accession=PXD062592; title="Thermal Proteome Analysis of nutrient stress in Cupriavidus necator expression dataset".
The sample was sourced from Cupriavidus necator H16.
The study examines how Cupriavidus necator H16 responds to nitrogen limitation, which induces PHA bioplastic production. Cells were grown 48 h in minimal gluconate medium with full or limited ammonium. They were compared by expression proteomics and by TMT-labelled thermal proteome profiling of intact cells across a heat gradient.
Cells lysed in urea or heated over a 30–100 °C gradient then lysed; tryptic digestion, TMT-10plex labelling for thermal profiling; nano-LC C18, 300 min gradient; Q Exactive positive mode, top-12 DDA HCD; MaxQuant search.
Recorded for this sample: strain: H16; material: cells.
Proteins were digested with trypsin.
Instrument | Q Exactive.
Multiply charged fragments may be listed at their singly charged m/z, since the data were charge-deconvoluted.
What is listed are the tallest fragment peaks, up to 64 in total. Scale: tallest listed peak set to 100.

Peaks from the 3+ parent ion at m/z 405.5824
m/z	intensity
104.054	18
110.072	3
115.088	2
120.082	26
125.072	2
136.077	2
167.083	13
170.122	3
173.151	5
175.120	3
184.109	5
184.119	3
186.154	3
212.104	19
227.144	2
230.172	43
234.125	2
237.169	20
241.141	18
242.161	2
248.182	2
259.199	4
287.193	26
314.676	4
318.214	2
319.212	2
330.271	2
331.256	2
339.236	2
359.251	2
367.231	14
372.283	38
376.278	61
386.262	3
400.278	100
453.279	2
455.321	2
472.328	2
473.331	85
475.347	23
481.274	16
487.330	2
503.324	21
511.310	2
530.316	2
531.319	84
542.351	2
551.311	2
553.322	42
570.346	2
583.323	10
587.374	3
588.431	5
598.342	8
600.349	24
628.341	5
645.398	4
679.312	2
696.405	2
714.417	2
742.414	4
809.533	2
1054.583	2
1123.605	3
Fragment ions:
376.278  y1
473.331  y2
237.169  y2(2+)
587.374  y3
287.193  b1
400.278  b2
531.319  b3
742.414  b5
359.251  y1-NH3
455.321  y2-H2O
570.346  y3-NH3
259.199  a1
372.283  a2
503.324  a3
714.417  a5
184.109  int(PN-CO)
212.104  int(PN)
104.054  immonium M
230.172  whole tag
Best candidate: [TMT6plex]-GLMPNPK[TMT6plex] (confidence 99%)
Chemical formula: C49[13C]8H97N11[15N]2O13S | Theoretical neutral mass: 1213.7259 Da | Precursor mass error: -0.4 ppm | Explained intensity: 66% | Backbone bonds with an ion: 6 of 6 | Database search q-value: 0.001 | Protein match: Large ribosomal subunit protein uL1 (rplA, Q0K603) | Observed mass: 1213.725 Da | Order not shown by the fragments: none